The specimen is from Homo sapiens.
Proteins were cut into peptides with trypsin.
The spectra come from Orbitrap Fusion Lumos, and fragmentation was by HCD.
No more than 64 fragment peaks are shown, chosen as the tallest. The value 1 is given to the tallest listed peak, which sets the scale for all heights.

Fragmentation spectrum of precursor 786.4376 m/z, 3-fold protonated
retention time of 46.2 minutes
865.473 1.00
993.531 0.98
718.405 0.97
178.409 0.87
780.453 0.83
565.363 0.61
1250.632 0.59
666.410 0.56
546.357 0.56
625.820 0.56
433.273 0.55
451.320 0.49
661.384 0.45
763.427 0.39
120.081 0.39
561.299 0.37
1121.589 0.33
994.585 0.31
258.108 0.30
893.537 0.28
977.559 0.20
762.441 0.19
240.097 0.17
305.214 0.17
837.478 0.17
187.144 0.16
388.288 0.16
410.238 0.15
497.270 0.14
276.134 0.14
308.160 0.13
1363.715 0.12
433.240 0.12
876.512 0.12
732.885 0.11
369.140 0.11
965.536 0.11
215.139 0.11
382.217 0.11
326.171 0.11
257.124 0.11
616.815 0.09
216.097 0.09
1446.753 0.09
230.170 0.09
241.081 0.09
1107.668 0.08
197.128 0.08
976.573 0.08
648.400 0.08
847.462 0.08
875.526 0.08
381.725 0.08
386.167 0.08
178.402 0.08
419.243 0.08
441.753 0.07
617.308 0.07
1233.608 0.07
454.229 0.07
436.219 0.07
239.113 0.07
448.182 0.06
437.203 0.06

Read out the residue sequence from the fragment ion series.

Charge 3+ and m/z 786.4376 put the neutral mass of the precursor at 2356.291 Da.

y ladder, read from the C-terminal end, beginning with water plus a proton (19.018):
y1 451.320: +432.302 = K(+304.21)
y2 565.363: +114.043 = N
y3 666.410: +101.047 = T
y4 780.453: +114.043 = N
y5 893.537: +113.084 = L/I
y6 994.585: +101.048 = T
y7 1107.668: +113.083 = L/I
Beyond the last y ion, up to the whole peptide (MH+): 1249.63 = a gap, not read here

Take a proton (1.007) as the start and read the b series from the N-terminus:
b1 433.273: +432.266 = Q with the terminal +304.21
b2 546.357: +113.084 = L/I
b3 661.384: +115.027 = perhaps D
b4 718.405: +57.021 = G
b5 865.473: +147.068 = F
b6 993.531: +128.058 = Q
b7 1121.589: +128.058 = Q
b8 1250.632: +129.043 = E
b9 1363.715: +113.083 = L/I

These singly charged ions give only part of the sequence: (tmtpro)-QL[115.027 Da]GFQQELTLNTNK(tmtpro). Read L as L or I.

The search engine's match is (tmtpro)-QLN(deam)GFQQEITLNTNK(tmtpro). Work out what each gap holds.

115.027: N(deam), 115.027 by calculation
Calculated mass 2356.288 Da; observed 2356.291 Da.

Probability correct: 99%
Ion assignments:
- 865.47: b5
- 993.53: b6
- 718.41: b4
- 780.45: y4
- 565.36: y2
- 1250.63: b8
- 666.41: y3
- 546.36: b2
- 433.27: b1
- 451.32: y1
- 661.38: b3
- 763.43: y4-NH3
- 120.08: Imm-F
- 1121.59: b7
- 994.59: y6
- 258.11: internal QE
- 893.54: y5
- 977.56: y6-NH3
- 762.44: y4-H2O
- 240.10: internal QE-H2O
- 305.21: tag ion
- 837.48: a5
- 187.14: internal IT-CO
- 276.13: internal FQ
- 1363.72: b9
- 876.51: y5-NH3
- 965.54: a6
- 215.14: internal IT
- 382.22: y4-NH3++
- 257.12: internal QQ
- 216.10: internal NT
- 1446.75: b10-H2O
- 1107.67: y7
- 197.13: internal IT-H2O
- 976.57: y6-H2O
- 648.40: y3-H2O
- 847.46: b5-H2O
- 875.53: y5-H2O
- 381.73: y4-H2O++
- 386.17: internal QQE
- 1233.61: b8-NH3
- 448.18: internal N(deam)GFQ